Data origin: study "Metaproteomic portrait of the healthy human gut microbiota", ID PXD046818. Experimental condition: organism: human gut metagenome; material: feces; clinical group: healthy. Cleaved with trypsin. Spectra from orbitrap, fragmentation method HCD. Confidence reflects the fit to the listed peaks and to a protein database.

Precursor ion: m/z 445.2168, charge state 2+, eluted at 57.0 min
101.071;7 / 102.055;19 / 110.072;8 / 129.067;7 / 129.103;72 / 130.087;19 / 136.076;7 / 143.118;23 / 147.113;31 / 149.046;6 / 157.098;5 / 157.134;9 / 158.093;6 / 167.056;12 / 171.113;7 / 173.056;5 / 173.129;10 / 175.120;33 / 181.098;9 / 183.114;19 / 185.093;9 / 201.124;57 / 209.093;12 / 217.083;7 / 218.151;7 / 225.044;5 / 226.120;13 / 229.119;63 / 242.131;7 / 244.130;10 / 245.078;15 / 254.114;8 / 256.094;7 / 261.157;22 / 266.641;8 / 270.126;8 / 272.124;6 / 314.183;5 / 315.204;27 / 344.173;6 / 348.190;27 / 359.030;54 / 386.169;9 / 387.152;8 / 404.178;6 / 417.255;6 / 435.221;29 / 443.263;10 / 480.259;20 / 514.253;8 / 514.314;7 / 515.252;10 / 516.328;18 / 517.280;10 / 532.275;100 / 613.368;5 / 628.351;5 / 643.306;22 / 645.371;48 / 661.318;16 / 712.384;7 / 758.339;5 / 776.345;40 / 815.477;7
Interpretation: LDEPSSNK (prob. 0.99)
Error: +0.2 ppm | Backbone bonds with an ion: 7 of 7 | Measured neutral mass: 888.419 Da
What each peak is:
| m/z | ion |
|---|---|
| 147.113 | y(1) |
| 261.157 | y(2) |
| 348.190 | y(3) |
| 435.221 | y(4) |
| 532.275 | y(5) |
| 266.641 | y(5)^2 |
| 661.318 | y(6) |
| 776.345 | y(7) |
| 229.119 | b(2) |
| 129.103 | y(1)-18 |
| 130.087 | y(1)-17 |
| 244.130 | y(2)-17 |
| 515.252 | y(5)-17 |
| 643.306 | y(6)-18 |
| 758.339 | y(7)-18 |
| 201.124 | a(2) |
| 157.098 | PS-28 internal |
| 185.093 | PS internal |
| 217.083 | DE-28 internal |
| 245.078 | DE internal |
| 254.114 | PSS-18 internal |
| 272.124 | PSS internal |
| 386.169 | PSSN internal |
| 102.055 | Imm-E |